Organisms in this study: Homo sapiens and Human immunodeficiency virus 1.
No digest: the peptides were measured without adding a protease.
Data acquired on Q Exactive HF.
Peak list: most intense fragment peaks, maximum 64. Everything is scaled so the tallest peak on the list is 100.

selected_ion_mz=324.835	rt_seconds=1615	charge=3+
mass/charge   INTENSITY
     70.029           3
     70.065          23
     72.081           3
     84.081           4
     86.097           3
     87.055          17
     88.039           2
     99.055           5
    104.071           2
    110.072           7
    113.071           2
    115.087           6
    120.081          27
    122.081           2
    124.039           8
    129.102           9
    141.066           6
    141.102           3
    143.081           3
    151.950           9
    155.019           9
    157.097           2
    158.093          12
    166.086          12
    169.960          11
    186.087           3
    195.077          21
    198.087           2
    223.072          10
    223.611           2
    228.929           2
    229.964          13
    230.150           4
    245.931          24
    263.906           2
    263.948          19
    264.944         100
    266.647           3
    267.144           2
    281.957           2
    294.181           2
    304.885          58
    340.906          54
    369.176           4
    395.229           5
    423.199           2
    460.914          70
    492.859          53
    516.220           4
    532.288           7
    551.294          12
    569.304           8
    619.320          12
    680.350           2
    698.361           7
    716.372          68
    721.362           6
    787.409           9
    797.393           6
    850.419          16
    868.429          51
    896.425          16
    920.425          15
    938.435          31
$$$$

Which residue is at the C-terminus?
Phenylalanine, symbol F.

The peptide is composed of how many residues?
Peptide length = 9 residues.

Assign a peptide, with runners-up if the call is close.
NAAPSHTKF
Reliability: confident, 99%
Other possibilities: none

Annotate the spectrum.
716.37 is y6, 120.08 is imm F, 70.07 is imm P, 87.06 is a1, 158.09 is a2, 551.29 is internal-PSHTK, 166.09 is y1, 619.32 is y5, 787.41 is y7, 698.36 is y6-H2O, 532.29 is y4, 110.07 is imm H, 395.23 is y3, 84.08 is imm K-NH3, 266.65 is y4 2+, 186.09 is b2, 423.20 is b5-H2O, 294.18 is y2

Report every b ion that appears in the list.
b2.

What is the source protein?
Small ribosomal subunit protein uS11m (MRPS11, P82912, Homo sapiens), residues 52 to 60.

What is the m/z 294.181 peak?
You are looking at y2 at m/z 294.181, which corresponds to the last 2 residues (KF), charge 1+.

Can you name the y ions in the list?
y1, y2, y3, y4, y5, y6 and y7.